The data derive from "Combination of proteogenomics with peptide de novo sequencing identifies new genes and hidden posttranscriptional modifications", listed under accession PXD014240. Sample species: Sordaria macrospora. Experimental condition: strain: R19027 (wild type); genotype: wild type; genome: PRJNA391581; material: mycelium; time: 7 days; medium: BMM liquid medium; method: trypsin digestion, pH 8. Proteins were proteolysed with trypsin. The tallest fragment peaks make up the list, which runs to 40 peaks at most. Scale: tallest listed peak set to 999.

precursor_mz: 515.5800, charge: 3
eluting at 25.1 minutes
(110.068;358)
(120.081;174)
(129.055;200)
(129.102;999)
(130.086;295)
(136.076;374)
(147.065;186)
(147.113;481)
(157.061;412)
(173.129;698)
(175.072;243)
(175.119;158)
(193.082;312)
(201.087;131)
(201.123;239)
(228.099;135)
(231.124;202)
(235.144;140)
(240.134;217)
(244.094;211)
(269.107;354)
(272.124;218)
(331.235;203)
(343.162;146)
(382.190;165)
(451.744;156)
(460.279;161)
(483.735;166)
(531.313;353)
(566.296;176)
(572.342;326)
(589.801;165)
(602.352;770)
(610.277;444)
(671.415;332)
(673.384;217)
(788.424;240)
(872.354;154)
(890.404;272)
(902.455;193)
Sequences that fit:
1) MHLNNM(ox)DAAAEALK	0.99
PTMs: oxidation on M6
Chemical formula: C63H105N19O22S2
Mass error: +3.8 ppm
Matched intensity: 46%
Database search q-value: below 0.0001
Measured neutral mass: 1543.718 Da
Assigned peaks: {"y1-H2O": 129.10, "y1-NH3": 130.09, "y1": 147.11, "b2": 269.11, "internal AAE": 272.12, "y3": 331.24, "internal AAAE": 343.16, "b3": 382.19, "y4": 460.28, "y5": 531.31, "y6": 602.35, "b5": 610.28, "y7": 673.38, "y8": 788.42, "b7": 872.35}